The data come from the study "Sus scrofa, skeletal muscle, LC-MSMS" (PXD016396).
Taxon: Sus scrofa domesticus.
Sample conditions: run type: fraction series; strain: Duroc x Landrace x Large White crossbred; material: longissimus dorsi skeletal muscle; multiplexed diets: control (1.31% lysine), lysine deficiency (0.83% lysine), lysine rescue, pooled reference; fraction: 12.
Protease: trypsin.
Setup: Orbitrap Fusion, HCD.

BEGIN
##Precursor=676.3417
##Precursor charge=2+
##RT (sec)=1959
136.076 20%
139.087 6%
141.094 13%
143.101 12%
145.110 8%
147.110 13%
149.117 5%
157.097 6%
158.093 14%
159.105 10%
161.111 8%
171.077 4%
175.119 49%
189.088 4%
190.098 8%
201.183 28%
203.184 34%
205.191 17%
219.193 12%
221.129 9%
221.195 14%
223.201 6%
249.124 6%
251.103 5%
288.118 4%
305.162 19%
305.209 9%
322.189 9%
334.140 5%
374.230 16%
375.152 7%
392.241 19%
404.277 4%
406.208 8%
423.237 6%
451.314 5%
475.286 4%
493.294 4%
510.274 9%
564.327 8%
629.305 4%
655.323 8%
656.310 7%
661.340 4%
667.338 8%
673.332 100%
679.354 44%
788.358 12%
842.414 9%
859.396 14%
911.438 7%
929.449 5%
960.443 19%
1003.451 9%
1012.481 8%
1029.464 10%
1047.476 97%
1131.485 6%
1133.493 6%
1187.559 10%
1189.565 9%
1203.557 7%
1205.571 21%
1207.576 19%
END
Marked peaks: y5 = 673.332, y1 = 175.119, b4 = 679.354, imm. Y = 136.076, y8 = 960.443, y2-NH3 = 305.162, b1 = 392.241, y1-NH3 = 158.093, y7 = 859.396, y6 = 788.358, y2 = 322.189, internal TF-CO = 221.129, b5 = 842.414, y4 = 510.274, precursor-H2O^2 = 667.338, y5-H2O = 655.323, b3 = 564.327, y3-NH3 = 406.208, b7-H2O = 1012.481, y5-NH3 = 656.310, b6-H2O = 911.438, y3 = 423.237, internal TF = 249.124, internal YS = 251.103, b6 = 929.449, b2-H2O = 475.286, b4-H2O = 661.340, internal TAD = 288.118, internal ST = 189.088, internal ST-H2O = 171.077, b2 = 493.294
Candidates, best first:
1. [+304.2054]-STADYSTFR [99%]
Chemical formula: C52[13C]7H90N15[15N]O20; Precursor mass error: -2.5 ppm; Bond coverage: 8 of 8; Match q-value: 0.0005; Termini: one end was not made by the enzyme